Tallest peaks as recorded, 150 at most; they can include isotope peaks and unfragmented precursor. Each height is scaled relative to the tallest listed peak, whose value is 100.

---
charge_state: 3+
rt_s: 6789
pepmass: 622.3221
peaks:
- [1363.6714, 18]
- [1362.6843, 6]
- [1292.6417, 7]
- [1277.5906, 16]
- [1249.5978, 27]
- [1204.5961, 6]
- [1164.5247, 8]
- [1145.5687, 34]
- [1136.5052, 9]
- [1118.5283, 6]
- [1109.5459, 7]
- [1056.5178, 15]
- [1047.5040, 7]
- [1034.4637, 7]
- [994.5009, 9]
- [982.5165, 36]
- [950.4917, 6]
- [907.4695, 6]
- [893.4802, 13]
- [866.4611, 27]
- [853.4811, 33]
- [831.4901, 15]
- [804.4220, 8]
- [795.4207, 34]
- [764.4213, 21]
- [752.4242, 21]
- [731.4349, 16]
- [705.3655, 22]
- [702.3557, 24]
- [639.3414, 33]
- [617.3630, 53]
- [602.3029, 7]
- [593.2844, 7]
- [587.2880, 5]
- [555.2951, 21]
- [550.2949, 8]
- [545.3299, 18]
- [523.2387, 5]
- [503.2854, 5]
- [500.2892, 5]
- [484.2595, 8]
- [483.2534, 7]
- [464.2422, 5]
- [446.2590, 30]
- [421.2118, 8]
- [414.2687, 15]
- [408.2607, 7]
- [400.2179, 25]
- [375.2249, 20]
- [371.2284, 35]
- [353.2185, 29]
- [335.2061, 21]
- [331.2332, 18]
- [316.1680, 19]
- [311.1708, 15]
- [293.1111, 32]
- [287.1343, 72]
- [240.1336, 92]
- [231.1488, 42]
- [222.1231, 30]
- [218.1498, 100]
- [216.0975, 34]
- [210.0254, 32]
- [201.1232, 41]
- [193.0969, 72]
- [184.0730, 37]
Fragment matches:
  218.1498 y2
  331.2332 y3
  617.3630 y6
  831.4901 y8
  982.5165 y9
  1145.5687 y10
  1292.6417 y11
  1363.6714 y12
  804.4220 y14++
  371.2284 b3
  1034.4637 b8
  201.1232 y2-NH3
  483.2534 y9-NH3++
  240.1336 b2-H2O
  353.2185 b3-H2O
  484.2595 b4-H2O
  555.2951 b5-H2O
  702.3557 b6-H2O
  287.1343 int(SQA)
  316.1680 int(LMA)
  400.2179 int(ISQA)
First choice: EKLMAFYETISQAIKA plus a sodium ion in place of a proton (+21.982 Da), site not determined
Match confidence: 90%
Also possible: none
Protein: Apolipoprotein A-I (APOA1, B5XBH3)
Residues: 247-262

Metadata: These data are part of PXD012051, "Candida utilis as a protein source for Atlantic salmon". Species sampled: Salmo salar. Recorded for this sample: material: blood plasma. The proteins were cleaved with trypsin. The instrument used was Q Exactive.